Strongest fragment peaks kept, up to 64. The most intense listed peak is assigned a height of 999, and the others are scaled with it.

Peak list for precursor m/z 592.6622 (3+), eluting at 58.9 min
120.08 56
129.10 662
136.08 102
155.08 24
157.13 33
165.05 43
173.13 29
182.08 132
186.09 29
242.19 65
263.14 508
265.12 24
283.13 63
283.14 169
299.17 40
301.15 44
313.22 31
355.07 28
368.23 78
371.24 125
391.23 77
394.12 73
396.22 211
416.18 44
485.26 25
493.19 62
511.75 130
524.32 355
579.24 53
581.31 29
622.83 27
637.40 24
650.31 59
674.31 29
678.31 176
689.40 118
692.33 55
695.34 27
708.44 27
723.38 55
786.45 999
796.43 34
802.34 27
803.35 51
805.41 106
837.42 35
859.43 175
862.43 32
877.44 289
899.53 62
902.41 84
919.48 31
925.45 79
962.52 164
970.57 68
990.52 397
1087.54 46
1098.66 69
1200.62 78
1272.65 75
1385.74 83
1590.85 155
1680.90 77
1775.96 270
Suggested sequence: GKDDYVKALPGQLKPF - 99%
Modifications: none
Chemical formula: C83H130N20O23
From protein: Glutathione S-transferase P (GSTP1, P09211)
Protein positions: 115-130
Peaks accounted for:
ion	m/z
y2+	263.14
y3+	391.23
y6+	689.40
y7+	786.45
y8+	899.53
y9+	970.57
y10+	1098.66
y14+	1590.85
b3+	301.15
b4+	416.18
b5+	579.24
b6+	678.31
b8+	877.44
b9+	990.52
b12+	1272.65
b13+	1385.74
b3-H2O+	283.14
b8-H2O+	859.43
a6+	650.31
a9+	962.52
prec+	1775.96
int. PG	155.08
int. GQ	186.09
int. LK	242.19
int. GQL	299.17
int. KAL	313.22
int. DDY	394.12
int. LPGQ	396.22
int. DDYV	493.19
int. PGQLK	524.32
F immonium	120.08
Y immonium	136.08

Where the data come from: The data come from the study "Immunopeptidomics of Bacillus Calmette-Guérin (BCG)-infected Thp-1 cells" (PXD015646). Experimental condition: organism: Homo sapiens infected with Mycobacterium bovis BCG; strain: THP-1; material: macrophage-like cells (PMA-differentiated); treatment: infection with BCG-GFP; extract: HLA class I-bound peptides (W6/32 immunoprecipitation); fraction: pooled odd HPLC fractions. Note that the peptides were measured with no protease digestion. The measurements were made on Orbitrap Fusion Lumos.